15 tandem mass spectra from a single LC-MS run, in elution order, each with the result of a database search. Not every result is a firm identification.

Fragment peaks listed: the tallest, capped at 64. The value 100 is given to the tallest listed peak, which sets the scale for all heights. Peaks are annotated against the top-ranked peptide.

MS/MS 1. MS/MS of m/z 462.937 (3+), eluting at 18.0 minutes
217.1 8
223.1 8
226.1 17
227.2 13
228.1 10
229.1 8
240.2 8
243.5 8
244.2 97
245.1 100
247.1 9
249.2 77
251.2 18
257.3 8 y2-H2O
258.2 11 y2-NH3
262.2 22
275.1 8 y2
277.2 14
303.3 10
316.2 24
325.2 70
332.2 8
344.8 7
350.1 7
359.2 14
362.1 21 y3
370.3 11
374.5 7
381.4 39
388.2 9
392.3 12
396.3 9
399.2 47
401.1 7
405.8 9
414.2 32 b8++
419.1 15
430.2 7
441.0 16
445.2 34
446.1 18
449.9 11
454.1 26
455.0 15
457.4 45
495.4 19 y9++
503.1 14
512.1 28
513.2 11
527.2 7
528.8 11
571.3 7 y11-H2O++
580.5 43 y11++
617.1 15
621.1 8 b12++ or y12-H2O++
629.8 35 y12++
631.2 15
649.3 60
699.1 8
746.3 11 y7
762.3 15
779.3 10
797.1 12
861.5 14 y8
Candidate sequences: {"KVAVKDEGVVSQK": "confident, 99%"}
From protein: Penicillin-binding protein 1A/1B (ponA, P39793)

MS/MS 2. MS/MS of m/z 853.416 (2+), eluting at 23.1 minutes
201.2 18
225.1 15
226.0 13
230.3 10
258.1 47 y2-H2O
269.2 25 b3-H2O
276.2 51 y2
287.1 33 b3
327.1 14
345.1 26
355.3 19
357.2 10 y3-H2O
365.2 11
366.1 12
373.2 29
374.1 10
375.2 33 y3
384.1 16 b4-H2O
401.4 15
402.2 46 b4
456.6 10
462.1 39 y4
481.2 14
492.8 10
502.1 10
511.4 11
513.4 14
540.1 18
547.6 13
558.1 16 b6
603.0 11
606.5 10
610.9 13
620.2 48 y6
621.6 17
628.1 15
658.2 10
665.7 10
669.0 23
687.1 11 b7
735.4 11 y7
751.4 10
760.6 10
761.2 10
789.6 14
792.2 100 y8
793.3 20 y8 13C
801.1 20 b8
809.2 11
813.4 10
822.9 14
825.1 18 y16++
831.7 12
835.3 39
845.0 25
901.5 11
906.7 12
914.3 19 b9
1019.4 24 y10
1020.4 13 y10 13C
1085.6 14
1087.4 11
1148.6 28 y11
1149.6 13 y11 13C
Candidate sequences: {"GKTDGVENIGDGTSVEK": "confident, 99%"}

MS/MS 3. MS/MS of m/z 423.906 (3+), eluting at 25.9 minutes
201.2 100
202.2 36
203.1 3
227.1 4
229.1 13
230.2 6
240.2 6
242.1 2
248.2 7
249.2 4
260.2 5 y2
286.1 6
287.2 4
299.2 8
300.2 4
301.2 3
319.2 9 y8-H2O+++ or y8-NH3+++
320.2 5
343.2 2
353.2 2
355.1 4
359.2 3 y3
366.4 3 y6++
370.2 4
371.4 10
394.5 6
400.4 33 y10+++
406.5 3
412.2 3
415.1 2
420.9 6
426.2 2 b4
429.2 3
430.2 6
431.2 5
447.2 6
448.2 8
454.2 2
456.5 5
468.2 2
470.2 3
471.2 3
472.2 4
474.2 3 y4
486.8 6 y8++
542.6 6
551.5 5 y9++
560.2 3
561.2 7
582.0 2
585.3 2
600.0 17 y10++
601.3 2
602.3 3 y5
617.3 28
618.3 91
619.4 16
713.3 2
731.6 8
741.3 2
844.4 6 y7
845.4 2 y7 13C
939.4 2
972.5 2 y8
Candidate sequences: {"APEKIEQDVIK": "probable, 90%"}
From protein: Iron(3+)-hydroxamate-binding protein YxeB (yxeB, P54941)

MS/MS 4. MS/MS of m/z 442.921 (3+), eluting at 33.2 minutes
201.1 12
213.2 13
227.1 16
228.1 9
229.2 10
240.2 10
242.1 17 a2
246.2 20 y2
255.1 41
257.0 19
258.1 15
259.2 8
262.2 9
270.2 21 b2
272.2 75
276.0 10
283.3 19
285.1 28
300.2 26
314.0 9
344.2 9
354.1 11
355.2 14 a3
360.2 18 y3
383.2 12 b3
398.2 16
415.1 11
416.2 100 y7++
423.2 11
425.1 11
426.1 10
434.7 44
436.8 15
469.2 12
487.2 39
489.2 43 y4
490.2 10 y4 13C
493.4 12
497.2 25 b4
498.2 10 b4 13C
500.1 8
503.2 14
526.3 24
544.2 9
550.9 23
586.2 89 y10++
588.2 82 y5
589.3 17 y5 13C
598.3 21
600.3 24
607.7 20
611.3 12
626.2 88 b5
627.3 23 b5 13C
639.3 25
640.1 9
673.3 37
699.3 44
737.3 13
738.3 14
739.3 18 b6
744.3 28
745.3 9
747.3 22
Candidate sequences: {"RLLNEIVENAR": "confident, 99%"}

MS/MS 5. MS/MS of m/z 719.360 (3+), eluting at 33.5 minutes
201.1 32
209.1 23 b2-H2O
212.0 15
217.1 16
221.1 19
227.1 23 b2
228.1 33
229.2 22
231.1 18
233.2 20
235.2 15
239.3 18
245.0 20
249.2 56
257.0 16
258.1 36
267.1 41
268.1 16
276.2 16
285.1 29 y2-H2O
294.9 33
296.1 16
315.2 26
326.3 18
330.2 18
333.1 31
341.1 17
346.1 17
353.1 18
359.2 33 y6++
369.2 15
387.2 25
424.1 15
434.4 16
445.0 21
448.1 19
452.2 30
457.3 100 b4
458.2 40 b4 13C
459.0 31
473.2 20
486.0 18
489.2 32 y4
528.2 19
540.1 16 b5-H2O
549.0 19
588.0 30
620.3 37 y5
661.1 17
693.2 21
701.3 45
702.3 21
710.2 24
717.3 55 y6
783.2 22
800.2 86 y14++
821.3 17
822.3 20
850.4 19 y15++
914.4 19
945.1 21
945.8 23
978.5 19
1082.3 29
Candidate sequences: {"EPDDTPVRLTDEAPMVSKR": "probable, 90%"}
From protein: DEAD-box ATP-dependent RNA helicase CshA (cshA, P96614)

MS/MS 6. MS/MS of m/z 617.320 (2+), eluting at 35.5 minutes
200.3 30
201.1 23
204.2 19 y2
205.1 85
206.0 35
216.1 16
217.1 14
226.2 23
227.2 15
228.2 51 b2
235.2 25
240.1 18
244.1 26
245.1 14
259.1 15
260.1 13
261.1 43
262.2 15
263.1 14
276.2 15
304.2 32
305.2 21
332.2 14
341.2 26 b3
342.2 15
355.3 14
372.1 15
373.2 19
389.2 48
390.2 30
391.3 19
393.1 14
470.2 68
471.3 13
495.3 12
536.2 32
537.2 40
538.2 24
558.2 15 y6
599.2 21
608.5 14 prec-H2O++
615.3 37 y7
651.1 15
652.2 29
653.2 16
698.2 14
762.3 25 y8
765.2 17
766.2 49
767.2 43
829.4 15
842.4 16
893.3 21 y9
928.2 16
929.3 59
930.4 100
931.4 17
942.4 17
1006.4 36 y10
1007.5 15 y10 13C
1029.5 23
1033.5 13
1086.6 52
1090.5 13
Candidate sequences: {"NILMM(ox)GPTGVGK": "likely, 75%", "NILM(ox)MGPTGVGK": "unlikely, 15%"}
The fragments leave the site open.
From protein: ATP-dependent protease ATPase subunit ClpY (clpY, P39778)

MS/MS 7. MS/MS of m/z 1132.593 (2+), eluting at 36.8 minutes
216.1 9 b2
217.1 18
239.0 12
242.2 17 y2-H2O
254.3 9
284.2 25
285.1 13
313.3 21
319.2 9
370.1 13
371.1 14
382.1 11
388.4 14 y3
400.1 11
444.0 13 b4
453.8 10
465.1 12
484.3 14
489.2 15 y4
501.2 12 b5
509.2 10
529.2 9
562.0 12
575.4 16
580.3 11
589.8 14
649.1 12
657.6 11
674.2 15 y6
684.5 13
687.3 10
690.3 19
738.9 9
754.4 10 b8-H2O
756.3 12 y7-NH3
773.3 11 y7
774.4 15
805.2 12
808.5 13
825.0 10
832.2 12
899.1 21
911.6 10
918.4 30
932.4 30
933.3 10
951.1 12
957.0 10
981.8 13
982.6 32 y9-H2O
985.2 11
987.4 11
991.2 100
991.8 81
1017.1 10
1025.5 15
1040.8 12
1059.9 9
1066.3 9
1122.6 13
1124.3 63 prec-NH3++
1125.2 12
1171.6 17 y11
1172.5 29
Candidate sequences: {"SQNNGSLALAHNGNLVNATQLK": "probable, 90%"}
From protein: Amidophosphoribosyltransferase (purF, P00497)

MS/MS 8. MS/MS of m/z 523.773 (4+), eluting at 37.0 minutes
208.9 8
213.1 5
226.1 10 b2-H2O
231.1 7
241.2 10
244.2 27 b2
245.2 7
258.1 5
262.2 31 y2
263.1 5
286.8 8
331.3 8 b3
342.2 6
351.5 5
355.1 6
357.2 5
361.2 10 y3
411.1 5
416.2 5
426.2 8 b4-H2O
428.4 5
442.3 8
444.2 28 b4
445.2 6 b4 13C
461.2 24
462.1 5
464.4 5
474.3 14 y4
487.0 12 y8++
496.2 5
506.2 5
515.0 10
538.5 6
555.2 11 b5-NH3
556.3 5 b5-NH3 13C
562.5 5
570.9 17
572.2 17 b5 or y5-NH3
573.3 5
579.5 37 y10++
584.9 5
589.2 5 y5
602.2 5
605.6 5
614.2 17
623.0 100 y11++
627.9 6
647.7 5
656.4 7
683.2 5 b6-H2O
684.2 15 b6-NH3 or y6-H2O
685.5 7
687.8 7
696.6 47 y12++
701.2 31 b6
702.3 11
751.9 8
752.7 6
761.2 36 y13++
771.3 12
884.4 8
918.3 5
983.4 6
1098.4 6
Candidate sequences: {"KDSLQEFSNANRLDLVDK": "confident, 99%"}
From protein: Uncharacterized protein YqeY (yqeY, P54464)

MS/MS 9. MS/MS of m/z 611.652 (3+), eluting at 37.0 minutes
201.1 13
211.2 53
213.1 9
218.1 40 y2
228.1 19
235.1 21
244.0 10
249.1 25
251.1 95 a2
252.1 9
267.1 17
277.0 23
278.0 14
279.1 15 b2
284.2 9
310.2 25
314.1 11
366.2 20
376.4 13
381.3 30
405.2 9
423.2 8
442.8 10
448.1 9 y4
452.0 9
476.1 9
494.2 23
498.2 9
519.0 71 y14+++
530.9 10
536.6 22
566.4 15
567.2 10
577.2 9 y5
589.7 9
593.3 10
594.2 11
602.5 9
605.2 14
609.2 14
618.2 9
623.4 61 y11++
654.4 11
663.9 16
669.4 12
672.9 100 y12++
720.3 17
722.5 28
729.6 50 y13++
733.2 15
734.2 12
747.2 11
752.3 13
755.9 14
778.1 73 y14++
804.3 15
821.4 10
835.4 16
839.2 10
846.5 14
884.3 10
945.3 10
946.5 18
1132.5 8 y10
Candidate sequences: {"DYPLVINGERVETEAK": "confident, 99%"}
From protein: 1-pyrroline-5-carboxylate dehydrogenase 2 (putC, P94391)

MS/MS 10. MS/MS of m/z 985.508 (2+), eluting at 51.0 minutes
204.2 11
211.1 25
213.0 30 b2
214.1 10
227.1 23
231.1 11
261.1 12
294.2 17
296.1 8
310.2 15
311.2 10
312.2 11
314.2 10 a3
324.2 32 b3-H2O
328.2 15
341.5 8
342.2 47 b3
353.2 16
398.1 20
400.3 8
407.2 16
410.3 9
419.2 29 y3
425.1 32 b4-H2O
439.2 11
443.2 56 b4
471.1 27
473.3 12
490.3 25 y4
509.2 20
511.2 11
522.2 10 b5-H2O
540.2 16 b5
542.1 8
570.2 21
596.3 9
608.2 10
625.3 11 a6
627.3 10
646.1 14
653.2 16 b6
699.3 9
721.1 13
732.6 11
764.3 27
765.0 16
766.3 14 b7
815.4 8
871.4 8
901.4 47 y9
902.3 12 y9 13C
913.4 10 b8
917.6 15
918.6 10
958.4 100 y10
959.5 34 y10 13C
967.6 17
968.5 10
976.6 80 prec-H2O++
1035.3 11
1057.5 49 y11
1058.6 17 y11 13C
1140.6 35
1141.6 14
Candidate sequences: {"DPETPIIM(ox)VGPGTGVAPFR": "confident, 99%"}

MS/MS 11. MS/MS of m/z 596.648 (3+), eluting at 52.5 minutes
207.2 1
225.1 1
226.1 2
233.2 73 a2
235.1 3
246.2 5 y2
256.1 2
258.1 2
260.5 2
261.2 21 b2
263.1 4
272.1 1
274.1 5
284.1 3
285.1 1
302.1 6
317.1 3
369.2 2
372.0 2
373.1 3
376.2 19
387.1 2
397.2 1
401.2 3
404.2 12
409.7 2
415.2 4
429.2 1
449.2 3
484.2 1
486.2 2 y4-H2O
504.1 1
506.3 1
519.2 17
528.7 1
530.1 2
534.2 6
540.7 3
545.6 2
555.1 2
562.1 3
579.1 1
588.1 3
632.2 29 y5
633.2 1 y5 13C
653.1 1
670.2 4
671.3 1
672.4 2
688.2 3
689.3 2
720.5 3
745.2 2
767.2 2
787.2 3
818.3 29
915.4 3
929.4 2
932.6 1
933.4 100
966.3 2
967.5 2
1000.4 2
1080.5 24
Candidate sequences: {"EMVSQNVAALIQEEVK": "confident, 98%"}
From protein: Phosphate acyltransferase (plsX, P71018)

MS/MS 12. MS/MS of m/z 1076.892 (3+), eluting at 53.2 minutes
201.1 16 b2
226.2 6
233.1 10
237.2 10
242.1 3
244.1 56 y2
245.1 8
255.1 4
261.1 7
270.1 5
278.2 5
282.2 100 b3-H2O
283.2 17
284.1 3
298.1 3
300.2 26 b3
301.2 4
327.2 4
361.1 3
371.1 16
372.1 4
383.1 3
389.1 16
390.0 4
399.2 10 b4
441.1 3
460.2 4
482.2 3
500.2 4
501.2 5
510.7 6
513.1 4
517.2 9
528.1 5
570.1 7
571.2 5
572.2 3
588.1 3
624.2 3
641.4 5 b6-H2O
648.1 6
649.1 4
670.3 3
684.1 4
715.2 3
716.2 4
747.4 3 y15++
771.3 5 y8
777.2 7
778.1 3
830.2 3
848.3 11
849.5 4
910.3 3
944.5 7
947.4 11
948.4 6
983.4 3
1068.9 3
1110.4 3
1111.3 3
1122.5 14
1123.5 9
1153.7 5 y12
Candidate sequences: {"VTVVPYQQMEAVYNIKPDGIVLSNGPGDPK": "probable, 90%"}
From protein: Carbamoyl phosphate synthase arginine-specific small chain (carA, P36838)

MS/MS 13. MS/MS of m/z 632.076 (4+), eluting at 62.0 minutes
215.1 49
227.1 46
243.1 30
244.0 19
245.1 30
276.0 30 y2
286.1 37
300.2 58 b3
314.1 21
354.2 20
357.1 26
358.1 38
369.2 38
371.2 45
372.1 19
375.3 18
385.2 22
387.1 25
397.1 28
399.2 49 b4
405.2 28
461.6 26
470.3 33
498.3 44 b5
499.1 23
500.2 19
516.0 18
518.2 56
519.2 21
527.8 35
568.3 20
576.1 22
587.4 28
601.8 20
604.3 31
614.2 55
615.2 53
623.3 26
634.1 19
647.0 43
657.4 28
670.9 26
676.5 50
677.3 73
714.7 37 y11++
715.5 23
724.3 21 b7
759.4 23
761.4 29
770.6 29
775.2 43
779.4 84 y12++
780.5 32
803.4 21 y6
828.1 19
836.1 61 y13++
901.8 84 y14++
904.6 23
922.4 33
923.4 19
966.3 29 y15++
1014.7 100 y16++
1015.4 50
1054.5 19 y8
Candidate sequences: {"LADVVPEMIENLFNHEERLEK": "confident, 99%"}
From protein: Holliday junction branch migration complex subunit RuvA (ruvA, O05392)

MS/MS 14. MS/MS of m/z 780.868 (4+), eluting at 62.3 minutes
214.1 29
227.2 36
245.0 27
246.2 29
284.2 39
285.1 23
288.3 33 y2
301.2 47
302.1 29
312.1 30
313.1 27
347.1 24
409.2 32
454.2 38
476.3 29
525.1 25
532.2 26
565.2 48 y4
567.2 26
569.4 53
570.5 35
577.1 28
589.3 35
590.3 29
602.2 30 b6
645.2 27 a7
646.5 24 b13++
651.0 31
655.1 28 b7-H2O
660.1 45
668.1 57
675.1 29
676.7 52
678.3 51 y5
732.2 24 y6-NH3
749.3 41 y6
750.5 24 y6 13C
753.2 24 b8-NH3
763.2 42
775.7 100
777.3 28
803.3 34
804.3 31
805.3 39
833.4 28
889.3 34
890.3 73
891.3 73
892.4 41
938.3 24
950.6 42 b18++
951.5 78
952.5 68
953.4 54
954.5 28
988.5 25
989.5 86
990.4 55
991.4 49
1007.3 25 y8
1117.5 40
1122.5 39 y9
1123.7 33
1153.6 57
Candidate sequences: {"ATIANMAPEYGATC(cam)GFFPVDEEALNYLR": "probable, 90%"}
From protein: Aconitate hydratase A (citB, P09339)

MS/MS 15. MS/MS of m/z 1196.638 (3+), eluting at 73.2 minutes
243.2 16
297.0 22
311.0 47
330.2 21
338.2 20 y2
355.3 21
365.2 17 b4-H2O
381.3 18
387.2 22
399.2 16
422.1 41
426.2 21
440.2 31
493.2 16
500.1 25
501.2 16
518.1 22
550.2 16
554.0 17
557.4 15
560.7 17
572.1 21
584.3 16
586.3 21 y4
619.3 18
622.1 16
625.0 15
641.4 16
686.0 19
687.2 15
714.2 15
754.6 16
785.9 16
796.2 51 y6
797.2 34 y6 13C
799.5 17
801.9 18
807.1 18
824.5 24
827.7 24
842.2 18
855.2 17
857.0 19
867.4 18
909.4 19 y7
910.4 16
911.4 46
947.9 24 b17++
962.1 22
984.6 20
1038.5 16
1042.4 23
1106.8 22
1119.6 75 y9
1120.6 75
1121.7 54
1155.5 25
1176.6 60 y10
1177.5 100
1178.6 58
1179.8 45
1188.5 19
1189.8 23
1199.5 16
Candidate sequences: {"IAPTILEQVRDDSPVMQEEIFGPILPLFTYR": "probable, 90%"}
From protein: Putative aldehyde dehydrogenase YwdH (ywdH, P39616)

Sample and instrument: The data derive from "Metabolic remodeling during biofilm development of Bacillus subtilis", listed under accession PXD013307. The sample was sourced from Bacillus subtilis subsp. subtilis NCIB 3610 = ATCC 6051 = DSM 10. Sample details: strain: NCIB 3610; material: pellicle biofilm cells; time: 32 h. Proteolytic enzyme: trypsin. Peptides were fragmented with HCD. The fragment scans are low resolution (about ±0.5 m/z).